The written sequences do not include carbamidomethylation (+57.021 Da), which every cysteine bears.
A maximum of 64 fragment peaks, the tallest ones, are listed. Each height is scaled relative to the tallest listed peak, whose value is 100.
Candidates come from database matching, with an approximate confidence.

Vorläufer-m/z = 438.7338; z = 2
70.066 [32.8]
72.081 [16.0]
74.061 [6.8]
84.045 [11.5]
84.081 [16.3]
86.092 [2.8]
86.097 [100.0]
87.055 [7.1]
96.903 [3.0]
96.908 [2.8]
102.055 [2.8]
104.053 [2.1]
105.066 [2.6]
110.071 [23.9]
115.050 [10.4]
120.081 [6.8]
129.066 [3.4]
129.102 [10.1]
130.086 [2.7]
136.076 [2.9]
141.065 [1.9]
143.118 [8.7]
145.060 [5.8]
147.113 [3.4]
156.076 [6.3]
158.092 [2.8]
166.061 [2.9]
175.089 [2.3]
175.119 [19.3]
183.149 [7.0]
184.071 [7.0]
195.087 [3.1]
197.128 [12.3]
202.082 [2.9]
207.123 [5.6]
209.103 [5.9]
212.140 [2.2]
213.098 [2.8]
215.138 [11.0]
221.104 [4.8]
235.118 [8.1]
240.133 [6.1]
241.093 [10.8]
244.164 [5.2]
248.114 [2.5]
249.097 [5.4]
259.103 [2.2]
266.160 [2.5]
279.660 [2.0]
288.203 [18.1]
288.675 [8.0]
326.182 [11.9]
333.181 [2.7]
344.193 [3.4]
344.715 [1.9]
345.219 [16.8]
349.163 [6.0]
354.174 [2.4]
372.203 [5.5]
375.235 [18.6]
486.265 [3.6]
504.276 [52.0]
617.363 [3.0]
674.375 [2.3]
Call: GGSGIESLR picked at isotope +1
Match confidence: strong, 90%
Other possibilities: none in contention
PTMs: none; Share of listed intensity explained: 49%; Bonds covered: 7 of 8; Precursor neutral mass: 875.453 Da (M+1 peak); Order not shown by the fragments: none
Explained peaks: 86.097 is immonium L/I; 504.276 is y4; 175.119 is y1; 375.235 is y3; 288.203 is y2; 84.045 is immonium E-H2O; 241.093 is b4-H2O; 115.050 is b2; 87.055 is a2; 184.071 is b3-H2O; 145.060 is int GS; 372.203 is y7-H2O(2+); 486.265 is y4-H2O; 617.363 is y5; 202.082 is b3; 102.055 is immonium E; 158.092 is y1-NH3; 354.174 is b5-H2O; 674.375 is y6; 259.103 is b4

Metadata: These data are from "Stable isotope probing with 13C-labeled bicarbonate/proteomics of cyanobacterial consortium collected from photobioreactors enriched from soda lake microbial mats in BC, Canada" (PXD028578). Stable isotope probing with 13C-bicarbonate combined with metaproteomics was used to follow carbon transfer from the cyanobacterium Candidatus Phormidium alkaliphilum to heterotrophic members of an alkaliphilic soda-lake consortium. Cultures from a stirred photobioreactor received 2% 13C bicarbonate under a 16:8 h light:dark cycle. Samples were taken initially and at the end of each day and night over two days. Sample details: organism: cyanobacterial consortium (Candidatus Phormidium alkaliphilum with heterotrophic bacteria); material: cell pellet; treatment: 13C-bicarbonate (2% 13C); setting: stirred photobioreactor, 16:8 h light:dark. The digest was prepared with trypsin. Setup: Q Exactive, HCD.